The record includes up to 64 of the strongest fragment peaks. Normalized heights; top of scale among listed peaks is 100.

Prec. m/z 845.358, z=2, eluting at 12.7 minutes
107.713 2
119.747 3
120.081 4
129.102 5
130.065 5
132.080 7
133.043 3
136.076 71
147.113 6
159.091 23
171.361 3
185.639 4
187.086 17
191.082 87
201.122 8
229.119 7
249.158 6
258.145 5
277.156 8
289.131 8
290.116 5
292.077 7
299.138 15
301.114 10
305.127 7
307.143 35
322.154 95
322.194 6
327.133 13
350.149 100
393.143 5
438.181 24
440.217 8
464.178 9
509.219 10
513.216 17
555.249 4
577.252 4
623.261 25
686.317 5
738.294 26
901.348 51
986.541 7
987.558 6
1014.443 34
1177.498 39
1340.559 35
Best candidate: YWYYLYDNAMC[+57.0215]K [99%]
PTMs: carbamidomethylation on C11 | Calculated mass: 1688.7003 Da | Intensity explained: 78% | Backbone bonds with an ion: 10 of 11 | Measured neutral mass: 1688.701 Da | Residues whose order the peaks leave open: Y1-W2
Fragment annotation: [(129.102, "y1-18"), (133.043, "immonium C(cam)"), (136.076, "immonium Y"), (147.113, "y1"), (159.091, "immonium W"), (249.158, "internal YL-28"), (277.156, "internal YL"), (289.131, "y2-18"), (290.116, "y2-17"), (292.077, "internal MC[+57.0215]"), (299.138, "internal YY-28"), (301.114, "internal DNA"), (307.143, "y2"), (322.154, "a2"), (327.133, "internal YY"), (350.149, "b2"), (438.181, "y3"), (440.217, "internal YYL"), (464.178, "internal YDNA"), (509.219, "y4"), (513.216, "b3"), (623.261, "y5"), (738.294, "y6"), (901.348, "y7"), (1014.443, "y8"), (1177.498, "y9"), (1340.559, "y10")]

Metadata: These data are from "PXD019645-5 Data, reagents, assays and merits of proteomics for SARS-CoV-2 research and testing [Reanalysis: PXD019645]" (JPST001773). The digesting enzyme was trypsin. Instrument used: Orbitrap Fusion Lumos.